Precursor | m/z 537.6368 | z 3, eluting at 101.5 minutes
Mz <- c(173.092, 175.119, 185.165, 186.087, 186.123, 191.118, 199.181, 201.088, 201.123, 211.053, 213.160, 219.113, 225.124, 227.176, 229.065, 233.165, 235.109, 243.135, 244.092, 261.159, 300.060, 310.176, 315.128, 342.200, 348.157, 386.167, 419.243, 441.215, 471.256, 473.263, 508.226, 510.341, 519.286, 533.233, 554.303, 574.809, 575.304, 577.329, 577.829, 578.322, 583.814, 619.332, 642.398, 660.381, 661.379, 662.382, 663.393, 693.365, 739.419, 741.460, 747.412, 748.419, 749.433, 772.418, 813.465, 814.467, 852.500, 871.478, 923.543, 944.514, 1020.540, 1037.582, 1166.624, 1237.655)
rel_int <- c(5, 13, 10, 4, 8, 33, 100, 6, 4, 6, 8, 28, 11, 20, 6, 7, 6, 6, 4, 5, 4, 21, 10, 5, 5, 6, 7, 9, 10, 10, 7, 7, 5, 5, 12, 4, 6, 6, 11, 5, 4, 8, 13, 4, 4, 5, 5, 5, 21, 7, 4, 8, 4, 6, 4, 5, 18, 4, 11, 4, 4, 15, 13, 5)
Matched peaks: [(310.176, "y2"), (441.215, "y3"), (554.303, "y4"), (739.419, "y5"), (852.500, "y6"), (923.543, "y7"), (1037.582, "y8"), (519.286, "y8++"), (1166.624, "y9"), (583.814, "y9++"), (1237.655, "y10"), (619.332, "y10++"), (227.176, "b2"), (1020.540, "y8-NH3"), (574.809, "y9-H2O++"), (575.304, "y9-NH3++"), (577.329, "b10-NH3++"), (199.181, "a2"), (173.092, "int AE-CO"), (186.087, "int NA"), (191.118, "int FA-CO"), (201.088, "int AE"), (219.113, "int FA"), (233.165, "int IF-CO"), (244.092, "int EN"), (261.159, "int IF"), (315.128, "int AEN"), (348.157, "int FAE"), (386.167, "int AENA")]
Sequences that fit:
#1 LIFAENAIK[Carbamidomethyl]LMYK, 90%
Modifications: carbamidomethylation on K9 | Calculated mass: 1609.8902 Da | Error: -1.0 ppm | Matched intensity: 63% | Cleavages seen: 10 of 12 | Precursor neutral mass: 1609.889 Da

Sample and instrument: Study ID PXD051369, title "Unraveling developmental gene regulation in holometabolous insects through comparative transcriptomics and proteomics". organism=Bombyx mori. Conditions of this sample: material: whole animal; time: egg, freshly laid (white); stage: egg. Protein digestion was performed with trypsin. The instrument was Orbitrap Exploris 480, and the fragmentation method was HCD.